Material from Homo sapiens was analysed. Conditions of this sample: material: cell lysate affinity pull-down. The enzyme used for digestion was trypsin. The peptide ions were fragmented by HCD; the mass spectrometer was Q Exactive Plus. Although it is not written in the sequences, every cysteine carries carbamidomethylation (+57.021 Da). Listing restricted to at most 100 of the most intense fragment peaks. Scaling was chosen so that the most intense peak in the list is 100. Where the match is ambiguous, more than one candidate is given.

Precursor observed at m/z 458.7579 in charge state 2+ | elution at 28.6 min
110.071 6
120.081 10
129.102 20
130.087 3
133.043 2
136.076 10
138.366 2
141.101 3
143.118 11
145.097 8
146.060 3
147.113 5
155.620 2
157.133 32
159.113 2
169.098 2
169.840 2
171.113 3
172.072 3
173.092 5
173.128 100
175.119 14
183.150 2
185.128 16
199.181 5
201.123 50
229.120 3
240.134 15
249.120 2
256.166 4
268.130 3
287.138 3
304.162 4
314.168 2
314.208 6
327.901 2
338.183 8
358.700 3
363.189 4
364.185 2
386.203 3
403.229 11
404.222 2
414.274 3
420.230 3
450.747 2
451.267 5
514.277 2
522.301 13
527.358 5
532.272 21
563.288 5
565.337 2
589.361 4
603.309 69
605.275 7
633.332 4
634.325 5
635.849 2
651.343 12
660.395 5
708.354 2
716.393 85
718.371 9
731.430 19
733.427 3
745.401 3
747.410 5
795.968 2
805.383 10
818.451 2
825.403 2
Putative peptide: SLLAEVER
Est. probability: 0.99
Elemental formula: C39H69N11O14
Monoisotopic mass: 915.5025 Da
Precursor error: -1.4 ppm
Matched intensity: 60%
Bond coverage: 6 of 7
Protein match: Luc7-like protein 3 (LUC7L3, O95232)
Protein's organism: Homo sapiens
Peptide ends: one end was not made by the enzyme
Order not shown by the fragments: S1-L2
Peak labels:
* 157.13 = int LA-28
* 173.13 = a2
* 175.12 = y1
* 185.13 = int LA
* 201.12 = b2
* 229.12 = int EV
* 287.14 = y2-17
* 304.16 = y2
* 314.17 = int LAE
* 314.21 = b3
* 358.70 = y6^2
* 386.20 = y3-17
* 403.23 = y3
* 532.27 = y4
* 603.31 = y5
* 716.39 = y6